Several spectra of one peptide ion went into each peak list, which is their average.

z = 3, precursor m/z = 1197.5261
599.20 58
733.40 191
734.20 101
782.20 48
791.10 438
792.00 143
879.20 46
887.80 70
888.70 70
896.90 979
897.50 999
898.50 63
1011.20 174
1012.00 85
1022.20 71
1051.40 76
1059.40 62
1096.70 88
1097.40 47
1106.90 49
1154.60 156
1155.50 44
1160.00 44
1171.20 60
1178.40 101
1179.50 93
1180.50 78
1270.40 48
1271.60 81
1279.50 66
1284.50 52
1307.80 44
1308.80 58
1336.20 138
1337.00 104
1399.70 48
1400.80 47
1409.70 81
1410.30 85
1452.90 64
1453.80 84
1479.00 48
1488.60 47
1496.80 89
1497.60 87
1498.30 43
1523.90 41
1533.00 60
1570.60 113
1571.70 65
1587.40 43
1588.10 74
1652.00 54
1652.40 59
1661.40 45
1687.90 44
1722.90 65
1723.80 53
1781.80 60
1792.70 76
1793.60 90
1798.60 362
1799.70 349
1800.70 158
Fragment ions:
mz,ion
599.20,b6
733.40,y14^2
791.10,y15^2
896.90,y17^2
1011.20,y19^2
1051.40,y11
1096.70,y21^2
1160.00,y34^3
1284.50,b13
1307.80,y25^2
1336.20,y26^2
1409.70,y27^2
1496.80,y29^2
1570.60,b16
1571.70,b16 isotope
1587.40,b31^2
1661.40,y32^2
1722.90,b34^2
1781.80,b18-NH3
1792.70,y17
1793.60,y17 isotope
1798.60,b18
1799.70,b18 isotope
Rank 1: [Acetyl]-AGVEEASSFGGHLNGDLDPDDREEGTSSTAEEAAK - almost certain, 99%
Modified residues: acetylation on the N-terminus
Molecular formula: C146H224N42O64
Monoisotopic mass: 3589.5565 Da
Intensity explained: 49%
Cleavages seen: 15 of 34

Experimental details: The sample was prepared from Rattus norvegicus. Which fragmentation method? CID. Fragment m/z values are accurate only to about 0.5.